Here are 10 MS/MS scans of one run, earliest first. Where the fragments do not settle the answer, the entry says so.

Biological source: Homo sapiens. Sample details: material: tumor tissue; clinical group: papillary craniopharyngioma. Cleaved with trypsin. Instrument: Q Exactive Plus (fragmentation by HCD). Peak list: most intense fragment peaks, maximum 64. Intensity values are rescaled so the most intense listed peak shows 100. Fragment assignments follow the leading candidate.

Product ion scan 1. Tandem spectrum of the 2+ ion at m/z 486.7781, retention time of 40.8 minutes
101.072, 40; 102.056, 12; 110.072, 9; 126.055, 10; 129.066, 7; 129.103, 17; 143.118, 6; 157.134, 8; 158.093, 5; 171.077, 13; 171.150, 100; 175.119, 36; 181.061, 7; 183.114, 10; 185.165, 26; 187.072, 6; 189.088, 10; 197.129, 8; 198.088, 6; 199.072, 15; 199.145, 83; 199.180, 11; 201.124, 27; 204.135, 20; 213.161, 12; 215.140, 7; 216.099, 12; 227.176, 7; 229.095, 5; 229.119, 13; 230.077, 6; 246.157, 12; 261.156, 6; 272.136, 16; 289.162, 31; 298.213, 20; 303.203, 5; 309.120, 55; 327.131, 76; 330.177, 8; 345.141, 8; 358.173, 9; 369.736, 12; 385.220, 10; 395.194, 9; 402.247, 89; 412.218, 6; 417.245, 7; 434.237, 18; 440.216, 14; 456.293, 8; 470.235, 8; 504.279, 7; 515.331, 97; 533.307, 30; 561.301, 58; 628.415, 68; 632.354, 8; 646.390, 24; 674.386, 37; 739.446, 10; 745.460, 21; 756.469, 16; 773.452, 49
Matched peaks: 101.072 [immonium Q] | 102.056 [a_1+] | 158.093 [y_1-NH3+] | 175.119 [y_1+] | 189.088 [a_2+] | 199.072 [b_2-H2O+] | 272.136 [y_2-NH3+] | 289.162 [y_2+] | 327.131 [b_3-H2O+] | 345.141 [b_3+] | 385.220 [y_3-NH3+] | 402.247 [y_3+] | 440.216 [b_4-H2O+] | 515.331 [y_4+] | 628.415 [y_5+] | 739.446 [y_6-NH3+] | 756.469 [y_6+]
Suggested sequence: ESQLLLNR - 0.99
Molecular formula: C41H73N13O14 | Calculated monoisotopic mass: 971.5400 Da | Precursor mass error: +1.7 ppm | Species: Homo sapiens | Order not shown by the fragments: E1-S2
Apparently also in the isolation window: VVVLGSGGVGK (2+), giving 199.145 [b_2+] | 204.135 [y_2+] | 298.213 [b_3+] | 303.203 [y_3+] | 417.245 [y_5+] | 504.279 [y_6+] | 561.301 [y_7+] | 674.386 [y_8+] | 773.452 [y_9+]

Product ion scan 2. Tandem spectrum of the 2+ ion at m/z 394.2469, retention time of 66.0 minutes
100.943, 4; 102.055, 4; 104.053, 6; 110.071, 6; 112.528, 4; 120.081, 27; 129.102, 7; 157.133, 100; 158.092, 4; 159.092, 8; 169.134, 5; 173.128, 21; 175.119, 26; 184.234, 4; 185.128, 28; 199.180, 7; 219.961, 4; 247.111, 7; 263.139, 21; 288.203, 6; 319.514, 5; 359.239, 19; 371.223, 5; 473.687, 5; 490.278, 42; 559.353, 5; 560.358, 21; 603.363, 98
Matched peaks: 104.053 [immonium M] | 157.133 [a_2+] | 158.092 [y_1-NH3+] | 175.119 [y_1+] | 185.128 [b_2+] | 288.203 [y_2+] | 359.239 [y_3+] | 490.278 [y_4+] | 603.363 [y_5+]
Suggested sequence: AILMALR - 0.99
Molecular formula: C35H66N10O8S | Calculated monoisotopic mass: 786.4786 Da | Precursor mass error: +0.8 ppm | Species: Homo sapiens | Order not shown by the fragments: A1-I2

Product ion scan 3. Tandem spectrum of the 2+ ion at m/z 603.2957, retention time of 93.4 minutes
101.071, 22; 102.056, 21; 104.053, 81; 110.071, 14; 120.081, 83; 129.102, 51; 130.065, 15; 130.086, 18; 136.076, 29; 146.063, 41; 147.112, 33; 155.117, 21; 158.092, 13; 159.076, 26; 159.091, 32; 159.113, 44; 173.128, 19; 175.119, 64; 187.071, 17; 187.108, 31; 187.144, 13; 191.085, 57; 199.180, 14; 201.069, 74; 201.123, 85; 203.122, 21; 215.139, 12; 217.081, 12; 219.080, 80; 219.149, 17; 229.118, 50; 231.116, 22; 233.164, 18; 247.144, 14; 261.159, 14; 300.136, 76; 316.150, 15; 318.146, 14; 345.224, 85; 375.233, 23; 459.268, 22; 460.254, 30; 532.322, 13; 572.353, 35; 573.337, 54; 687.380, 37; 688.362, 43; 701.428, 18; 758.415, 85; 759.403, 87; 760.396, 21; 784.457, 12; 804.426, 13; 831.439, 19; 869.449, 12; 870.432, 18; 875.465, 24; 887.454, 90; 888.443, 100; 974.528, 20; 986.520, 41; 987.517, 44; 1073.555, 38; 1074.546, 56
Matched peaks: 101.071 [immonium Q] | 104.053 [immonium M] | 158.092 [y_1-NH3+] | 175.119 [y_1+] | 191.085 [a_2+] | 201.069 [b_2-H2O+] | 219.080 [b_2+] | 987.517 [y_8+] | 1074.546 [y_9+]
Suggested sequence: MSLSPC(+57.02)RAQR - 0.40

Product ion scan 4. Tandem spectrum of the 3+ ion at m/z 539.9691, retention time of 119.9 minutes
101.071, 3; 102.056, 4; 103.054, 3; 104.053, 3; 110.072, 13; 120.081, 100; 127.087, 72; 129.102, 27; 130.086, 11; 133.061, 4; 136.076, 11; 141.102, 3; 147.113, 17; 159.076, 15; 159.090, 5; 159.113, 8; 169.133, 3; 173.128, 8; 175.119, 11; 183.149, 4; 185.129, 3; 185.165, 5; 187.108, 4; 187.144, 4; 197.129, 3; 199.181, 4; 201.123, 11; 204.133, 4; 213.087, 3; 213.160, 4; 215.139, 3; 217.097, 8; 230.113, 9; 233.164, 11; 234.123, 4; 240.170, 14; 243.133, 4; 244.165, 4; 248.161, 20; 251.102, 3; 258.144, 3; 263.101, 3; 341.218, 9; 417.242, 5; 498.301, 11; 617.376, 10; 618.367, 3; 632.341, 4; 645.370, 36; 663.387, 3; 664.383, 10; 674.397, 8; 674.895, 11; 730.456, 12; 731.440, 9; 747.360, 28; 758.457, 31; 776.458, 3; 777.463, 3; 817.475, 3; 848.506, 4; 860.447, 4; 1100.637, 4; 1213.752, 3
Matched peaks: 120.081 [immonium F] | 129.102 [y_1-H2O+] | 130.086 [y_1-NH3+] | 147.113 [y_1+] | 187.108 [y_2-NH3+] | 204.133 [y_2+] | 417.242 [y_4+] | 498.301 [b_4+] | 617.376 [a_5+] | 632.341 [y_7+] | 645.370 [b_5+] | 730.456 [a_6+] | 747.360 [y_8+] | 758.457 [b_6+] | 860.447 [y_9+]
Suggested sequence: RDIIFLLDGSANVGK - 0.99
Molecular formula: C72H120N20O22 | Calculated monoisotopic mass: 1616.8886 Da | Precursor mass error: -1.9 ppm | Species: Homo sapiens | Order not shown by the fragments: R1-I4, G9-A11, N12-V13

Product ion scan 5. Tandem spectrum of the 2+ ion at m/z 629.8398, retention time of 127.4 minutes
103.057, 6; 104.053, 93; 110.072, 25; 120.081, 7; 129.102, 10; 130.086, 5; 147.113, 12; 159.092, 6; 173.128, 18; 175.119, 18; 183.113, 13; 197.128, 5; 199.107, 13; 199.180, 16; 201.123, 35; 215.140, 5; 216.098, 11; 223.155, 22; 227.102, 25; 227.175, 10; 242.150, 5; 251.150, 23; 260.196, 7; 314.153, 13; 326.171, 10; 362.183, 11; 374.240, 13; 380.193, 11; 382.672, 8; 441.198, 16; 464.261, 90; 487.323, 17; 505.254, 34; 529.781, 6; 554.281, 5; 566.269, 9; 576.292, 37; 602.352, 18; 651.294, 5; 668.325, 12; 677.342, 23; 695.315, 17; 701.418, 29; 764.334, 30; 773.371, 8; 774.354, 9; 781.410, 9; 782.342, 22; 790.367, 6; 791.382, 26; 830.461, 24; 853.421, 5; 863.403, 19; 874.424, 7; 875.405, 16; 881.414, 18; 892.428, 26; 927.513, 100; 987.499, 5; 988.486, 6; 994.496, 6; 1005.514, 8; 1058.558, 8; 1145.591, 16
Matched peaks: 104.053 [immonium M] | 129.102 [y_1-H2O+] | 130.086 [y_1-NH3+] | 147.113 [y_1+] | 173.128 [a_2+] | 183.113 [b_2-H2O+] | 199.107 [internal PE-CO] | 201.123 [b_2+] | 227.102 [internal PE] | 260.196 [y_2+] | 314.153 [b_3-H2O+] | 326.171 [internal PEV] | 374.240 [y_3+] | 441.198 [internal PEVD] | 464.261 [y_8++] | 487.323 [y_4+] | 529.781 [y_9++] | 554.281 [internal PEVDL] | 602.352 [y_5+] | 668.325 [internal PEVDLN] | 701.418 [y_6+] | 830.461 [y_7+] | 927.513 [y_8+] | 1058.558 [y_9+] | 1145.591 [y_10+]
Suggested sequence: ISMPEVDLNLK - 0.95
Molecular formula: C55H95N13O18S | Calculated monoisotopic mass: 1257.6639 Da | Precursor mass error: +0.9 ppm | Species: Homo sapiens | Order not shown by the fragments: none
Apparently also in the isolation window: HIEWESVLTNTAGC(+57.02)LR (3+), giving 175.119 [y_1+] | 251.150 [b_2+] | 380.193 [b_3+] | 505.254 [y_4+] | 566.269 [b_4+] | 576.292 [y_5+] | 677.342 [y_6+] | 695.315 [b_5+] | 782.342 [b_6+] | 791.382 [y_7+] | 881.414 [b_7+] | 892.428 [y_8+] | 994.496 [b_8+] | 1005.514 [y_9+]

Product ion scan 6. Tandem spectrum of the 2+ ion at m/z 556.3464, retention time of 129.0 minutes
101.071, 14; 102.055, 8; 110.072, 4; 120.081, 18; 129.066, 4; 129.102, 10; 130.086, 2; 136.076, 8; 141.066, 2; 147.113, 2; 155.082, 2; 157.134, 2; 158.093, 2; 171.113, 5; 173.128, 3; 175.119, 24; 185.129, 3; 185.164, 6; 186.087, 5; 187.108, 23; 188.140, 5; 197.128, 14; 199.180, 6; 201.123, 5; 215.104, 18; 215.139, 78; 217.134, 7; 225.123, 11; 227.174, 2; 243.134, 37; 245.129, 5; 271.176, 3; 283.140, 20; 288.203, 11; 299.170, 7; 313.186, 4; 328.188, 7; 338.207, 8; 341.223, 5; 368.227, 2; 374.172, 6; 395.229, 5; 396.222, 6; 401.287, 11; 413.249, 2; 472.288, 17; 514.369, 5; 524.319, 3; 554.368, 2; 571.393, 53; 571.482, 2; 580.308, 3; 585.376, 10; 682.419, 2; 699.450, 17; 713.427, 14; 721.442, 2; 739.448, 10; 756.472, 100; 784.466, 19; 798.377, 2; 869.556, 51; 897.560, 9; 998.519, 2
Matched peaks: 101.071 [immonium Q] | 102.055 [a_1+] | 158.093 [y_1-NH3+] | 171.113 [internal LG] | 175.119 [y_1+] | 186.087 [internal GQ] | 199.180 [internal LL-CO] | 215.139 [a_2+] | 225.123 [b_2-H2O+] | 227.174 [internal LL] | 243.134 [b_2+] | 271.176 [y_2-NH3+] | 288.203 [y_2+] | 299.170 [internal LGQ] | 338.207 [b_3-H2O+] | 395.229 [b_4-H2O+] | 401.287 [y_3+] | 514.369 [y_4+] | 554.368 [y_5-NH3+] | 571.393 [y_5+] | 580.308 [b_6-H2O+] | 682.419 [y_6-NH3+] | 699.450 [y_6+] | 739.448 [y_7-NH3+] | 756.472 [y_7+] | 869.556 [y_8+]
Suggested sequence: ELLGQGLLLR - 0.99
Molecular formula: C50H90N14O14 | Calculated monoisotopic mass: 1110.6761 Da | Precursor mass error: +1.9 ppm | Order not shown by the fragments: E1-L2

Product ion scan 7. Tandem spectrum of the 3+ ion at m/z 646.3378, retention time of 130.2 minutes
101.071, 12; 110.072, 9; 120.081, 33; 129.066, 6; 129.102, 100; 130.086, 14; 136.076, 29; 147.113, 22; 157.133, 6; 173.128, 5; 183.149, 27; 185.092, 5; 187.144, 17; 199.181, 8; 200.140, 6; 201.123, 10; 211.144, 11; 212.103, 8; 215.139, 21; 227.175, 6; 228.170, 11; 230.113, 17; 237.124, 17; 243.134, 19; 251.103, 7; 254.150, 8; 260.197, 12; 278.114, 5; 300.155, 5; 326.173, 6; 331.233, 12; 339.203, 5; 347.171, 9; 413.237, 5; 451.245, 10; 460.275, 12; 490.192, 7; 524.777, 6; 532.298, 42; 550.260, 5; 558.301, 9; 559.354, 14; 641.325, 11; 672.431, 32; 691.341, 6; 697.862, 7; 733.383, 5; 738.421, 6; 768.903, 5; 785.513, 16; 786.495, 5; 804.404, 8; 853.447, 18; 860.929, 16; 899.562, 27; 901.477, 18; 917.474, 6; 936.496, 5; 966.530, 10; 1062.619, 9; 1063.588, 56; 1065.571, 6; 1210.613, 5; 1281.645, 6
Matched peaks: nothing assigned
Suggested sequence: no peptide assigned

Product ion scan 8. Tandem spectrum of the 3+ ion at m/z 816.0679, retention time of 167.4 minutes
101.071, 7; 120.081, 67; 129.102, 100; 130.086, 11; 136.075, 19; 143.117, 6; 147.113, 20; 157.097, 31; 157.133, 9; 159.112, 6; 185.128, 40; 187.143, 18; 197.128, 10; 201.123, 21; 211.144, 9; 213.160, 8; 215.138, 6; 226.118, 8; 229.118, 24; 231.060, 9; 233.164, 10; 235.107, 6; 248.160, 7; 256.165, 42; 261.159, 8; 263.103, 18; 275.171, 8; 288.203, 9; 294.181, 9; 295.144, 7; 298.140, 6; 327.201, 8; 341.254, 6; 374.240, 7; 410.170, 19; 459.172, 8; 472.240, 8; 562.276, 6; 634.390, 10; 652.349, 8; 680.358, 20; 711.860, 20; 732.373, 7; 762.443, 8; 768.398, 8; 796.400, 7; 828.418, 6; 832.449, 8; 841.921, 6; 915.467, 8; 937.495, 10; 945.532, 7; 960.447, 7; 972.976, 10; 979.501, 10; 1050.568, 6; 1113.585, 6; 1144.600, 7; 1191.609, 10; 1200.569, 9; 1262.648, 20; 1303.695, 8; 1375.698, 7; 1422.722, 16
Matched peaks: nothing assigned
Suggested sequence: none found

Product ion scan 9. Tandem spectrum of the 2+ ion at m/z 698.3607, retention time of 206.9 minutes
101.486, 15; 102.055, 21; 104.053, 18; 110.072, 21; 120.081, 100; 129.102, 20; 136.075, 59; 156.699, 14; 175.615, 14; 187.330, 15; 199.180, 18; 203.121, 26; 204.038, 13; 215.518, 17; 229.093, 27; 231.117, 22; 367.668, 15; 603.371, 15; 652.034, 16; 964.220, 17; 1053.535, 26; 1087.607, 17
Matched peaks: 102.055 [immonium E] | 104.053 [immonium M] | 129.102 [y_1-H2O+] | 136.075 [immonium Y] | 1053.535 [y_9+]
Suggested sequence: TQLALEMYEVAK - 0.60

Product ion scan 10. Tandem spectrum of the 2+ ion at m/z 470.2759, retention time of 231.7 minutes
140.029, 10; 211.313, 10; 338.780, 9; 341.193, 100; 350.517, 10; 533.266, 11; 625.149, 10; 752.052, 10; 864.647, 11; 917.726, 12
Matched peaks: 341.193 [y_3+]
Suggested sequence: SRGLGKGHK - 0.55